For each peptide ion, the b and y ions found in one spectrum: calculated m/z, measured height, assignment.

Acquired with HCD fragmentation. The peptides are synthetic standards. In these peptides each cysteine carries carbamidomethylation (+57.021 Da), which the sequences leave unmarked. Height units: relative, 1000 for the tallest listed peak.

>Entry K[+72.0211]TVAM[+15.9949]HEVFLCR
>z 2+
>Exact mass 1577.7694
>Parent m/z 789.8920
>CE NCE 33
Product m/z & int & annotation \\
175.119 & 1000 & y1 \\
302.171 & 729 & b2 \\
401.239 & 931 & b3 \\
472.277 & 369 & b4 \\
689.834 & 212 & y11(2+) \\
885.413 & 208 & b7 \\
984.482 & 223 & b8 \\

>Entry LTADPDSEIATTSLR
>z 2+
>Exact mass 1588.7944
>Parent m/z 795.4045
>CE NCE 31
Product m/z & int & annotation \\
175.119 & 246 & y1 \\
215.139 & 429 & b2 \\
286.176 & 28 & b3 \\
288.203 & 60 & y2 \\
375.235 & 115 & y3 \\
401.203 & 297 & b4 \\
476.283 & 87 & y4 \\
489.267 & 18 & y9(2+) \\
577.330 & 362 & y5 \\
595.307 & 366 & y11(2+) \\
648.367 & 375 & y6 \\
652.820 & 70 & y12(2+) \\
688.339 & 17 & y13(2+) \\
700.315 & 19 & b7 \\
761.452 & 196 & y7 \\
829.357 & 96 & b8 \\
942.441 & 18 & b9 \\
977.526 & 205 & y9 \\
1092.553 & 157 & y10 \\
1189.606 & 1000 & y11 \\
1304.633 & 114 & y12 \\
1375.670 & 119 & y13 \\

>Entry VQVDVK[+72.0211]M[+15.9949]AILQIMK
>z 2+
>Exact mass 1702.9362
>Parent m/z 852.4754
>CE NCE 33
Product m/z & int & annotation \\
147.113 & 143 & y1 \\
228.134 & 1000 & b2 \\
278.153 & 169 & y2 \\
327.203 & 96 & b3 \\
391.237 & 139 & y3 \\
442.230 & 139 & b4 \\
519.296 & 139 & y4 \\
541.298 & 23 & b5 \\
582.330 & 55 & y9(2+) \\
631.864 & 52 & y10(2+) \\
632.380 & 252 & y5 \\
745.464 & 102 & y6 \\
816.501 & 149 & y7 \\
959.487 & 33 & b8 \\
963.537 & 154 & y8 \\
1163.653 & 186 & y9 \\
1262.721 & 84 & y10 \\
1377.748 & 230 & y11 \\
1476.816 & 189 & y12 \\

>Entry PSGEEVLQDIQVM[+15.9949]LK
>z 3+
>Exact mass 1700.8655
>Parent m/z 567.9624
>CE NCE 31
Product m/z & int & annotation \\
147.113 & 235 & y1 \\
185.092 & 68 & b2 \\
242.114 & 44 & b3 \\
253.654 & 9 & y4(2+) \\
260.197 & 94 & y2 \\
317.683 & 28 & y5(2+) \\
371.156 & 407 & b4 \\
374.225 & 113 & y6(2+) \\
407.232 & 273 & y3 \\
495.768 & 47 & y8(2+) \\
500.199 & 624 & b5 \\
506.301 & 348 & y4 \\
552.310 & 17 & y9(2+) \\
599.267 & 1000 & b6 \\
634.359 & 543 & y5 \\
712.351 & 227 & b7 \\
747.443 & 314 & y6 \\
862.470 & 402 & y7 \\
955.437 & 408 & b9 \\
990.529 & 178 & y8 \\
1068.521 & 31 & b10 \\

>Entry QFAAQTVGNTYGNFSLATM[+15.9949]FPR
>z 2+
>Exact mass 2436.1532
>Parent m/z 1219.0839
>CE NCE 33
Product m/z & int & annotation \\
175.119 & 569 & y1 \\
272.172 & 1000 & y2 \\
276.134 & 635 & b2 \\
347.171 & 985 & b3 \\
418.208 & 542 & b4 \\
419.240 & 482 & y3 \\
938.476 & 481 & y8 \\
1256.609 & 640 & y11 \\
1691.785 & 801 & y15 \\

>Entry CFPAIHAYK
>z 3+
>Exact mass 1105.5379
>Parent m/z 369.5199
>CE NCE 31
Product m/z & int & annotation \\
147.113 & 306 & y1 \\
259.640 & 148 & y4(2+) \\
308.106 & 77 & b2 \\
310.176 & 143 & y2 \\
316.182 & 32 & y5(2+) \\
351.700 & 99 & y6(2+) \\
363.673 & 6 & b6(2+) \\
381.213 & 235 & y3 \\
399.192 & 16 & b7(2+) \\
400.227 & 1000 & y7(2+) \\
405.159 & 13 & b3 \\
473.761 & 95 & y8(2+) \\
476.196 & 34 & b4 \\
518.272 & 236 & y4 \\
589.280 & 16 & b5 \\
631.356 & 253 & y5 \\
702.393 & 414 & y6 \\
726.339 & 5 & b6 \\
799.446 & 17 & y7 \\